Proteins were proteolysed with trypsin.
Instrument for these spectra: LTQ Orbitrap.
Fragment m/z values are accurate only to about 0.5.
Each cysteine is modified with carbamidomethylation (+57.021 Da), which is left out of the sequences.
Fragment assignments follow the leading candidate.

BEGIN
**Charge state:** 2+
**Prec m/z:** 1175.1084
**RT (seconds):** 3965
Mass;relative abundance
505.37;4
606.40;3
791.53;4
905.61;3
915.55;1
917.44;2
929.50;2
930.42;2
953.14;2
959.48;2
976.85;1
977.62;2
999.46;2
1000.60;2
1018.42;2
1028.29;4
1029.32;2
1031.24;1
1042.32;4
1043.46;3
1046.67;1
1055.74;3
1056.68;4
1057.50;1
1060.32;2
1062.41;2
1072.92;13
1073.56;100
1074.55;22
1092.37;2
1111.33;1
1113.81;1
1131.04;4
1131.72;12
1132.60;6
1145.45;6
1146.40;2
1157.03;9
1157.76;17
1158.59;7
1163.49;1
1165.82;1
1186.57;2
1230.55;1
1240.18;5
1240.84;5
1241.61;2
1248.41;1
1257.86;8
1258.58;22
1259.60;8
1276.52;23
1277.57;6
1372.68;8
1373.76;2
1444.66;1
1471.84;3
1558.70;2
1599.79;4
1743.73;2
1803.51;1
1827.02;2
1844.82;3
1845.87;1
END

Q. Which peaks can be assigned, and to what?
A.
  505.37 y4
  606.40 y5
  791.53 y7
  905.61 y8
  1073.56 y10
  1186.57 y11
  1257.86 y12
  1372.68 y13
  1471.84 y14
  1599.79 y15
  977.62 b9
  1092.37 b10
  1276.52 b12
  1743.73 b17
  1844.82 b18
  1055.74 y10-H2O
  1056.68 y10-NH3
  1145.45 b11-H2O
  1258.58 b12-H2O
  1057.50 y10-NH3 isotope
  1277.57 b12 isotope
  1845.87 b18 isotope

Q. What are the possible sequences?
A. TETITGFQVDAIPANGQTPVQR[Label:13C(6)] [confident]

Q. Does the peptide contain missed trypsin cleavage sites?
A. No missed sites.